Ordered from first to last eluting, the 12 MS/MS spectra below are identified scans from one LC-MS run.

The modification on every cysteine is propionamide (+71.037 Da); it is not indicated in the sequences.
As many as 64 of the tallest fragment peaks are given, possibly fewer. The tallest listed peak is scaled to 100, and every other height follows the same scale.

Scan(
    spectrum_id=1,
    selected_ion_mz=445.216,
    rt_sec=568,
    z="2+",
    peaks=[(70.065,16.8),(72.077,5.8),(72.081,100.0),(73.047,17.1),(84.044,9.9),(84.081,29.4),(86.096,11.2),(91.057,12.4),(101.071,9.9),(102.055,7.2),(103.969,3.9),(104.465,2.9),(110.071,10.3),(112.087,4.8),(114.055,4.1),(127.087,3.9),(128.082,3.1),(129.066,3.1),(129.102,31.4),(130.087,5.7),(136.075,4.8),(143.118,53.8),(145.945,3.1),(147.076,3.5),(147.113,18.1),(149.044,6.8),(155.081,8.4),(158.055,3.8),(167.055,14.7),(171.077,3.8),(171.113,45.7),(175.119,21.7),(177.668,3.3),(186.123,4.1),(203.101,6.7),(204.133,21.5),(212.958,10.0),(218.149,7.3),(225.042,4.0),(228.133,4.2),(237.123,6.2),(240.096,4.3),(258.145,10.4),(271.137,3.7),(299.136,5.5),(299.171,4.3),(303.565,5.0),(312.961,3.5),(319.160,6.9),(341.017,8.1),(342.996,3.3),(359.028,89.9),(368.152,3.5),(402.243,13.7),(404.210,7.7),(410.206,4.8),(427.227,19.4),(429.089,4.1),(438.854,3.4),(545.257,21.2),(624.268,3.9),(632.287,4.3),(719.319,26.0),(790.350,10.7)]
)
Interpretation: VASSPEDGK - very high
Chemical formula: C36H60N10O16
Assignments:
- 147.113: y1
- 204.133: y2
- 319.160: y3
- 545.257: y5
- 632.287: y6
- 719.319: y7
- 790.350: y8
- 171.113: b2
- 258.145: b3
- 129.102: y1-H2O
- 130.087: y1-NH3
- 186.123: y2-H2O
- 143.118: a2
- 70.065: imm(P)
- 72.081: imm(V)
- 84.044: imm(E-H2O)
- 84.081: imm(K-NH3)
- 102.055: imm(E)

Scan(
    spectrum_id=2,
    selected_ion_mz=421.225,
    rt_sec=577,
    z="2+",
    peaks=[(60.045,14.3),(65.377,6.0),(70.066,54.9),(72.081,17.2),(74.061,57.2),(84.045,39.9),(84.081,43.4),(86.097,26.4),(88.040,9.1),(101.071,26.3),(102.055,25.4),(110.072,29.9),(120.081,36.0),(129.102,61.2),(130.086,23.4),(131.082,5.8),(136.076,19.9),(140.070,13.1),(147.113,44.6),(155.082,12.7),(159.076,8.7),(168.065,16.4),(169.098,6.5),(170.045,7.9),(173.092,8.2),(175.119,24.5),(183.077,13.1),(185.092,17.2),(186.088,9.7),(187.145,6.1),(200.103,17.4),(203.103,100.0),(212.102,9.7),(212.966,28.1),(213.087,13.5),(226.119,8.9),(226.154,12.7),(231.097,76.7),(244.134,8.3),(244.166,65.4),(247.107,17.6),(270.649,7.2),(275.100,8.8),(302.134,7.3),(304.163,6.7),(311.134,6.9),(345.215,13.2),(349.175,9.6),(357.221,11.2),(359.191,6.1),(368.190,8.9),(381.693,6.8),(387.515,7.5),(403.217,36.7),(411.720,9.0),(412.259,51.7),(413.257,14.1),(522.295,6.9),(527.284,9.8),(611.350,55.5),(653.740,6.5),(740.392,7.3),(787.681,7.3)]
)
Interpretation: TEAQPAPK - very high
Chemical formula: C36H60N10O13
Assignments:
- 147.113: y1
- 244.166: y2
- 412.259: y4
- 611.350: y6
- 740.392: y7
- 231.097: b2
- 302.134: b3
- 129.102: y1-H2O
- 130.086: y1-NH3
- 226.154: y2-H2O
- 213.087: b2-H2O
- 74.061: a1
- 203.103: a2
- 169.098: PA internal
- 200.103: AQ internal
- 226.119: QP internal
- 368.190: AQPA internal
- 70.066: imm(P)
- 84.045: imm(E-H2O)
- 84.081: imm(K-NH3)
- 101.071: imm(Q)
- 102.055: imm(E)

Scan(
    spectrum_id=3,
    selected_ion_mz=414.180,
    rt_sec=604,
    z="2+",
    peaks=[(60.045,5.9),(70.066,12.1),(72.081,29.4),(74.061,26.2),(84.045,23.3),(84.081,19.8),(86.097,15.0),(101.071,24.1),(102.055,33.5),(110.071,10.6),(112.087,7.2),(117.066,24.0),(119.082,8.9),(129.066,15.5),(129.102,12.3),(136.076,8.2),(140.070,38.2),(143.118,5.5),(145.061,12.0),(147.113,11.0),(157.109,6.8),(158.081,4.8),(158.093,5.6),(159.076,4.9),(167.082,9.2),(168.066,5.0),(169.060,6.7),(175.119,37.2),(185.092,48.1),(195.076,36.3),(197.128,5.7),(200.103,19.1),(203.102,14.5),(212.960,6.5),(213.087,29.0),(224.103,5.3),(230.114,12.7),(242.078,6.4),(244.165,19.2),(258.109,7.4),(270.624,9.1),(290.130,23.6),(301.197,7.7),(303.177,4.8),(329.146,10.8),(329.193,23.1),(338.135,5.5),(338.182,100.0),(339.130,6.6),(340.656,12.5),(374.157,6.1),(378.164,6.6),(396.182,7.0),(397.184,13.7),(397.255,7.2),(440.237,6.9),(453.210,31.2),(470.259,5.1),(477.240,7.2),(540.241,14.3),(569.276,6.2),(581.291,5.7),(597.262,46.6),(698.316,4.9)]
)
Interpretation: ETGSDYR - very high
Chemical formula: C33H50N10O15
Assignments:
- 175.119: y1
- 338.182: y2
- 453.210: y3
- 540.241: y4
- 270.624: y4²⁺
- 597.262: y5
- 698.316: y6
- 157.109: y1-H2O
- 158.093: y1-NH3
- 290.130: y5-H2O²⁺
- 340.656: y6-H2O²⁺
- 213.087: b2-H2O
- 102.055: a1
- 203.102: a2
- 60.045: imm(S)
- 74.061: imm(T)
- 84.045: imm(E-H2O)
- 112.087: imm(R-NH3)
- 136.076: imm(Y)

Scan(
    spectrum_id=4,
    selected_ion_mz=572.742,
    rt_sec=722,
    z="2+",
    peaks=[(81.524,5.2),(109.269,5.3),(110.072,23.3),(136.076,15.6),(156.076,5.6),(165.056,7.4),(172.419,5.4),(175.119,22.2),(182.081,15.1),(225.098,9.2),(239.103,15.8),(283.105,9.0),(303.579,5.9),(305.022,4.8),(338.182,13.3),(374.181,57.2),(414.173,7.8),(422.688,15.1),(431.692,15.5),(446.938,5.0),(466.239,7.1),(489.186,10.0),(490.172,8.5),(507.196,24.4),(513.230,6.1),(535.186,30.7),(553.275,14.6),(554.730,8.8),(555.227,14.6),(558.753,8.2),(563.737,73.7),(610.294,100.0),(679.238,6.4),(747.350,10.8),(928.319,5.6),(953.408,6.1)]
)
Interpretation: (pyro)-QGNDHGSQYR - very high
Chemical formula: C46H65N17O18
Assignments:
- 175.119: y1
- 338.182: y2
- 466.239: y3
- 553.275: y4
- 610.294: y5
- 747.350: y6
- 374.181: y6²⁺
- 431.692: y7²⁺
- 283.105: b3
- 535.186: b5
- 679.238: b7
- 422.688: y7-H2O²⁺
- 507.196: a5
- 563.737: precursor-H2O²⁺
- 110.072: imm(H)
- 136.076: imm(Y)

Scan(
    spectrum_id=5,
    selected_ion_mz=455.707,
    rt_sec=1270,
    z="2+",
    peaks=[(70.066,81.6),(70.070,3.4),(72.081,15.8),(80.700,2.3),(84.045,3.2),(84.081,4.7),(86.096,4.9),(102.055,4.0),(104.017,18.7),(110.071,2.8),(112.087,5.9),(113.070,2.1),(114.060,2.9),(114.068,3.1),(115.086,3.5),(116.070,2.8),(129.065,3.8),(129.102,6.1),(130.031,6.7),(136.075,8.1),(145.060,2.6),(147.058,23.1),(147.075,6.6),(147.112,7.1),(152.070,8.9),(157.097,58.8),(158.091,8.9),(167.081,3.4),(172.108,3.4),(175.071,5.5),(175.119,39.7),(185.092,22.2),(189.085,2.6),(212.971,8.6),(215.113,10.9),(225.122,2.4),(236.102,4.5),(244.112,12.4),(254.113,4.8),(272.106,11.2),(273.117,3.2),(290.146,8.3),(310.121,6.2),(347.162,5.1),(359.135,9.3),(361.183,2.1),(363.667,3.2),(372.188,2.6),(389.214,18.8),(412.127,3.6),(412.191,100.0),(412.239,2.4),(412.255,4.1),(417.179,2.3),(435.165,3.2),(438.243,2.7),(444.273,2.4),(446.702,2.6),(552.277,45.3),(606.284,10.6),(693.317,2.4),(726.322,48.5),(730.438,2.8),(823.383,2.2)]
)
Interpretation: SPCYVDR - very high
Chemical formula: C38H59N11O13S
Assignments:
- 175.119: y1
- 290.146: y2
- 389.214: y3
- 552.277: y4
- 726.322: y5
- 363.667: y5²⁺
- 823.383: y6
- 412.191: y6²⁺
- 185.092: b2
- 359.135: b3
- 158.091: y1-NH3
- 273.117: y2-NH3
- 372.188: y3-NH3
- 167.081: b2-H2O
- 157.097: a2
- 446.702: precursor-H2O²⁺
- 244.112: PC-CO internal
- 272.106: PC internal
- 70.066: imm(P)
- 72.081: imm(V)
- 112.087: imm(R-NH3)
- 136.075: imm(Y)

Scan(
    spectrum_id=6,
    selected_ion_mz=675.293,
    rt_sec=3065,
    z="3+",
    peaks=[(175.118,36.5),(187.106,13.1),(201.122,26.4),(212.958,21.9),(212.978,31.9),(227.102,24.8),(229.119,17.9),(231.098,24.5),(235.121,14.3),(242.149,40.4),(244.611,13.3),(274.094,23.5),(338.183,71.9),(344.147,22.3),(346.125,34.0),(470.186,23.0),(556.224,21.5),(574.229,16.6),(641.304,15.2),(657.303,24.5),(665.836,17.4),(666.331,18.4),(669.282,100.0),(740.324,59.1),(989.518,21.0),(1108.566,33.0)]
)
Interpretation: TEDLDLPEENQASEDYR - high
Chemical formula: C83H126N22O37
Assignments:
- 175.118: y1
- 338.183: y2
- 669.282: y5
- 740.324: y6
- 231.098: b2
- 346.125: b3
- 574.229: b5
- 556.224: b5-H2O
- 201.122: DL-CO internal
- 227.102: PE internal
- 229.119: DL internal
- 344.147: DLD internal
- 470.186: PEEN internal

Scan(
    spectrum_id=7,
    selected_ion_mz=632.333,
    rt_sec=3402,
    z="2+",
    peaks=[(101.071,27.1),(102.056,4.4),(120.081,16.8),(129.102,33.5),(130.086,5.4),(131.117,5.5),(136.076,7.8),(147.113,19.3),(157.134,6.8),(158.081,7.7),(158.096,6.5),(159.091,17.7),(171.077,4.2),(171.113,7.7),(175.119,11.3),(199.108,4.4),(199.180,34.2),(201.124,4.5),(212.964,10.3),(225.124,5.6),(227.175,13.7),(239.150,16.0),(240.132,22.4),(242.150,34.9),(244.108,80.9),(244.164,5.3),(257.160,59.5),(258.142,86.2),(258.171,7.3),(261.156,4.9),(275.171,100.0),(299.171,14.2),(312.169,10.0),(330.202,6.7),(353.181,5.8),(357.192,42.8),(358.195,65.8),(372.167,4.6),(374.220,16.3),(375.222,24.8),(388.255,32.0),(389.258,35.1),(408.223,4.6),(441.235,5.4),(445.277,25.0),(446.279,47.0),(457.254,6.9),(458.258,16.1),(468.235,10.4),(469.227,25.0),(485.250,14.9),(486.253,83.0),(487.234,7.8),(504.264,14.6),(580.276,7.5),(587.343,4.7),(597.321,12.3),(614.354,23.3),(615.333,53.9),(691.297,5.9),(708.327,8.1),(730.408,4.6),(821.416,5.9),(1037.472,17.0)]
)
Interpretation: ILSELQGDFNK - high
Chemical formula: C56H90N14O19
Assignments:
- 147.113: y1
- 261.156: y2
- 408.223: y3
- 580.276: y5
- 708.327: y6
- 821.416: y7
- 227.175: b2
- 129.102: y1-H2O
- 130.086: y1-NH3
- 691.297: y6-NH3
- 199.180: a2
- 101.071: imm(Q)
- 102.056: imm(E)
- 120.081: imm(F)

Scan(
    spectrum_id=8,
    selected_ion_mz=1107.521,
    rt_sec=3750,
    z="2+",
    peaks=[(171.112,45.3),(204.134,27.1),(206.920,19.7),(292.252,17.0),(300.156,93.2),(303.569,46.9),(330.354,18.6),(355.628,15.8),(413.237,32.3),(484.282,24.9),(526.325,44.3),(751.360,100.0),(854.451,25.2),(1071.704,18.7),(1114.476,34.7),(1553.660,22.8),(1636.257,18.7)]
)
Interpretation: AVEILAQEM(ox)VTDM(ox)PSSFEGK - high
Chemical formula: C94H152N22O35S2
Assignments:
- 204.134: y2
- 751.360: y7
- 1114.476: y10
- 171.112: b2
- 300.156: b3
- 413.237: b4
- 526.325: b5
- 854.451: b8

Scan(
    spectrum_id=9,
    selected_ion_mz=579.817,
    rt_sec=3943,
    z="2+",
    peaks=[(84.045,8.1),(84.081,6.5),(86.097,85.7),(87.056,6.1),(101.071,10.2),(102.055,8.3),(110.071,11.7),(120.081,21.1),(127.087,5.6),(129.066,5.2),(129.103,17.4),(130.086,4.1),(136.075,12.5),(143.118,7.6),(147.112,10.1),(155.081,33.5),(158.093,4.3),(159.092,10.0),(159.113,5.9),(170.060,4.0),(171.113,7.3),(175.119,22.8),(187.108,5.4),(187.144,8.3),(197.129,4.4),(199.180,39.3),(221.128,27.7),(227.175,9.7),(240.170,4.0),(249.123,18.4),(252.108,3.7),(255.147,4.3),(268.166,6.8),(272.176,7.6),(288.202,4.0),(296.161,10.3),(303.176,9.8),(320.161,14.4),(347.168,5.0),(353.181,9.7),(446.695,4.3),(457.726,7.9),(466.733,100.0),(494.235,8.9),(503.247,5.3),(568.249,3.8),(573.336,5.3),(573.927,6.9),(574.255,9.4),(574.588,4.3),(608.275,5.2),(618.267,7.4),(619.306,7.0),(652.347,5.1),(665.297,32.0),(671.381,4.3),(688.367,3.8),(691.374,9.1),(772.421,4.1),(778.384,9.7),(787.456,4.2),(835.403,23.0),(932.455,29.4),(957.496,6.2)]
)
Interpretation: IIPGIGNFGDR - very high
Chemical formula: C52H83N15O15
Assignments:
- 175.119: y1
- 347.168: y3
- 494.235: y4
- 608.275: y5
- 665.297: y6
- 778.384: y7
- 835.403: y8
- 932.455: y9
- 466.733: y9²⁺
- 227.175: b2
- 158.093: y1-NH3
- 457.726: y9-H2O²⁺
- 199.180: a2
- 127.087: PG-CO internal
- 143.118: GI-CO internal
- 155.081: PG internal
- 171.113: GI internal
- 268.166: IPG internal
- 86.097: imm(L/I)
- 87.056: imm(N)
- 120.081: imm(F)

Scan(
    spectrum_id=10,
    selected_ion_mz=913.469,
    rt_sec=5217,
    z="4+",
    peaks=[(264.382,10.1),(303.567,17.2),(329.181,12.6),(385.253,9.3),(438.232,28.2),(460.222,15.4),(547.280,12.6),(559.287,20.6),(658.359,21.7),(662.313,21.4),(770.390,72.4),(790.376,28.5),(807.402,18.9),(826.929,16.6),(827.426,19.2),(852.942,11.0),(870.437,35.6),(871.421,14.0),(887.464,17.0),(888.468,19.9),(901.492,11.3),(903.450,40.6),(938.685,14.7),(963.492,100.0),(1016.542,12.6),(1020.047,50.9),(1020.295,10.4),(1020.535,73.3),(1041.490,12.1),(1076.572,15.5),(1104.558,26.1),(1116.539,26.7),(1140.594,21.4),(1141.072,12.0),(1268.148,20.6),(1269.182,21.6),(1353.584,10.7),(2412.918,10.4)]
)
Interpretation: SGLAMVVNGSAEPSAQLLVSSIGVVGTAEENRGHSAR - high
Chemical formula: C152H256N48O54S
Assignments:
- 770.390: y15²⁺
- 826.929: y16²⁺
- 870.437: y17²⁺
- 963.492: y19²⁺
- 1020.047: y20²⁺
- 1076.572: y21²⁺
- 1140.594: y22²⁺
- 1268.148: y25²⁺
- 329.181: b4
- 460.222: b5
- 559.287: b6
- 658.359: b7
- 1116.539: b12
- 827.426: y16²⁺ 13C
Another precursor seems to contribute: RNDFQLIGIQDGYLSLLQDSGEVR [z=3] - y5 547.280, y6 662.313, y8 903.450, y9 1016.542

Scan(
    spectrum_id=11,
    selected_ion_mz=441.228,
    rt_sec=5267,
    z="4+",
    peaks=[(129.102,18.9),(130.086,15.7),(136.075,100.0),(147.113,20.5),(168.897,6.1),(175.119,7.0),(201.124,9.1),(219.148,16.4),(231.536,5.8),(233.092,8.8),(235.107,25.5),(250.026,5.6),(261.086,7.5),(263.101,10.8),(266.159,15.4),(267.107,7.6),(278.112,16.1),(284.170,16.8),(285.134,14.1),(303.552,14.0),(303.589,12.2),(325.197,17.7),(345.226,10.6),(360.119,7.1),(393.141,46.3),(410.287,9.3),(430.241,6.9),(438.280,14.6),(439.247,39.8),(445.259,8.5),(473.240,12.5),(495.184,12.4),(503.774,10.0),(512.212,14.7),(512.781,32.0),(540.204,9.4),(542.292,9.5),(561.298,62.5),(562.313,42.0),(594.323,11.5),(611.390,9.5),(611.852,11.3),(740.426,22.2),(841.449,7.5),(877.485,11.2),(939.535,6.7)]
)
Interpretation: YNDFVVFHETLLHK - very high
Chemical formula: C84H120N20O22
Assignments:
- 147.113: y1
- 284.170: y2
- 611.390: y5
- 740.426: y6
- 877.485: y7
- 439.247: y7²⁺
- 512.781: y8²⁺
- 562.313: y9²⁺
- 611.852: y10²⁺
- 278.112: b2
- 393.141: b3
- 540.204: b4
- 129.102: y1-H2O
- 130.086: y1-NH3
- 266.159: y2-H2O
- 430.241: y7-H2O²⁺
- 503.774: y8-H2O²⁺
- 261.086: b2-NH3
- 512.212: a4
- 235.107: DF-CO internal
- 263.101: DF internal
- 267.107: HE internal
- 285.134: FH internal
- 136.075: imm(Y)

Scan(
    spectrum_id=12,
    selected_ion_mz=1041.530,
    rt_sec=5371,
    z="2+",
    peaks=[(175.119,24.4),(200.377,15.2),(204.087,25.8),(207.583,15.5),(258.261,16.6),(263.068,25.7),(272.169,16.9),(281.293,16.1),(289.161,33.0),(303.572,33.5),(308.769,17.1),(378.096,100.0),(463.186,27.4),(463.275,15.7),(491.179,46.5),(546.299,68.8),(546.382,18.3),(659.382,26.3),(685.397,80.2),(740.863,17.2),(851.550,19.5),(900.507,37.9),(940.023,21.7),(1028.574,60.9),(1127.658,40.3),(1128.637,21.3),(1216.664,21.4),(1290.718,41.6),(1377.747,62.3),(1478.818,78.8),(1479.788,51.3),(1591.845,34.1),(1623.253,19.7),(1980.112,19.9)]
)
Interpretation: M(ox)DDLLTSYVQQLISAVNR - very high
Chemical formula: C89H148N24O31S
Assignments:
- 175.119: y1
- 289.161: y2
- 546.299: y5
- 659.382: y6
- 1028.574: y9
- 1127.658: y10
- 1290.718: y11
- 1377.747: y12
- 263.068: b2
- 378.096: b3
- 491.179: b4
- 463.186: a4

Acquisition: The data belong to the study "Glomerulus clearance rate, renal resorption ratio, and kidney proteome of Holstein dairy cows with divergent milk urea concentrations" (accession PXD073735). The biological material was derived from Bos taurus. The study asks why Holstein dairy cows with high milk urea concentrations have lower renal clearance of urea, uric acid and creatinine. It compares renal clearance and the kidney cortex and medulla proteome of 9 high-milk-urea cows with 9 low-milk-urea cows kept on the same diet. The sample: strain: German Holstein; material: kidney cortex and medulla; medium: total mixed ration, 15% crude protein. Protease used: trypsin. The experiment used Q Exactive HF as its mass spectrometer.